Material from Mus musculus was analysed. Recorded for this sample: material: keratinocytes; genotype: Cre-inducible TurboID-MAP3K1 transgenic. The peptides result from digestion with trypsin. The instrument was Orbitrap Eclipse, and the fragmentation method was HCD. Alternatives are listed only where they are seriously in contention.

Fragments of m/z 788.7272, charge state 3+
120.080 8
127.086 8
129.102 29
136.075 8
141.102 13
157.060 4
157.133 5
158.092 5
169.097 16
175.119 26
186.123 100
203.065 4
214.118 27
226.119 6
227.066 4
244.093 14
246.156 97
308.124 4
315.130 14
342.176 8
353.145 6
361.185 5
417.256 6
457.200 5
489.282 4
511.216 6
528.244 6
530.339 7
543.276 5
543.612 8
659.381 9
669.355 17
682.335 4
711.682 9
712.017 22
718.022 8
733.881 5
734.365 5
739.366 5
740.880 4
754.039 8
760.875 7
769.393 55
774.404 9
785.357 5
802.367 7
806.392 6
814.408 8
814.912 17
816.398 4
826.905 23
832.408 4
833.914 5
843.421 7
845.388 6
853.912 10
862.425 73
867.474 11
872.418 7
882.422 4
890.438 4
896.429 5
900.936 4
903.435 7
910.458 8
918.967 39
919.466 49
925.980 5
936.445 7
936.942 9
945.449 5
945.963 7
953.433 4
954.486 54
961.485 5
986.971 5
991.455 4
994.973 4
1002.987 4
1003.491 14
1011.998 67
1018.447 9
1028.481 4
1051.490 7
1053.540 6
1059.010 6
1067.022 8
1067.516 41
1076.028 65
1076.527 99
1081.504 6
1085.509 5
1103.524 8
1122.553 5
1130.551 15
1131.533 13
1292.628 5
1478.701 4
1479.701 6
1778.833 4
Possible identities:
1. NVQDAIADAEQRGEH(+57.02)ALKDAR (confidence 30%)
2. NVQDAIADAEQRGEHALK(+57.02)DAR (confidence 20%)
3. NVQDAIADAEQRGEHALKD(+57.02)AR (confidence 10%)
Localization is not certain.
Observed mass: 2363.160 Da
Fragment matches, taking the likeliest candidate: 186.12 is a2+; 1076.53 is y19++ isotope; 246.16 is y2+; 862.43 is y15++; 1012.00 is y18++; 1076.03 is y19++; 769.39 is y13++; 954.49 is y17++; 919.47 is y16++ isotope; 1067.52 is y19-NH3++; 918.97 is y16++; 214.12 is b2+; 175.12 is y1+; 826.91 is y14++; 669.36 is y11++; 244.09 is internal QD; 315.13 is internal QDA; 1003.49 is y18-NH3++; 867.47 is y7+; 853.91 is y15-NH3++; 342.18 is b3+; 1067.02 is y19-H2O++; 910.46 is y16-NH3++; 760.88 is y13-NH3++; 1051.49 is b19-NH3++; 528.24 is b5+; 1053.54 is y9+; 511.22 is b5-NH3+; 733.88 is y12++; 361.19 is y3+; 158.09 is y1-NH3+; 457.20 is b4+; 1002.99 is y18-H2O++; 489.28 is y4+